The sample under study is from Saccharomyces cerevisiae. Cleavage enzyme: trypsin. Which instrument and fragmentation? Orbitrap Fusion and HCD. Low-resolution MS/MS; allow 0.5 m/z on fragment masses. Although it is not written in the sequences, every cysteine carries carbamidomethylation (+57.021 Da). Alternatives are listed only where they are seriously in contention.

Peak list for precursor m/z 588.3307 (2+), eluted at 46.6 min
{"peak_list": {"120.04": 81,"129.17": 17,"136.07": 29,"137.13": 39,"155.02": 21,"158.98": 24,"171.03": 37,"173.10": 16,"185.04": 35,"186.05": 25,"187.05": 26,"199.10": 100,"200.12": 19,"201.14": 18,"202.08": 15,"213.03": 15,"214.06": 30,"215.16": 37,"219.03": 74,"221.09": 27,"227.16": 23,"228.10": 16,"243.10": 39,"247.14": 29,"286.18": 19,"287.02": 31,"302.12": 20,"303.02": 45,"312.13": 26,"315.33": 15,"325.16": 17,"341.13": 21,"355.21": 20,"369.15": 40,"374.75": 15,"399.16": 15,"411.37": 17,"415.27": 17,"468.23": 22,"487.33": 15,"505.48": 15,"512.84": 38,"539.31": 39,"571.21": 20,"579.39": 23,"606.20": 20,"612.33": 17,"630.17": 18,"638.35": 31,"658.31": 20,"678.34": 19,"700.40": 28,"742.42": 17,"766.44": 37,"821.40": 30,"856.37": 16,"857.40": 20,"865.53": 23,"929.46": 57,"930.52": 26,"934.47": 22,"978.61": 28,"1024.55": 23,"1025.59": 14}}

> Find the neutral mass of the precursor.
A neutral mass of 1174.647 Da follows from (m/z − 1.00728) × 2.

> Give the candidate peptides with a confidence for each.
FVTQGEVLFK[Label:13C(6)15N(2)] [almost certain, 99%]

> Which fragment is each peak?
a2 219.03 | y8 929.46 | y1-H2O 137.13 | b2 247.14 | y6 700.40 | y8 iso1 930.52 | precursor-H2O++ 579.39 | y1 155.02 | y2 302.12 | b8-NH3 857.40 | y3 415.27 | b8-H2O 856.37

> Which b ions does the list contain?
b2.

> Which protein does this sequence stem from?
Oxysterol-binding protein homolog 3 (OSH3, P38713), residues 480 to 489.

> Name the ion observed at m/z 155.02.
Ion y1 is the peak at m/z 155.02: the last residue (K), charge 1+.

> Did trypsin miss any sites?
Missed sites: 0.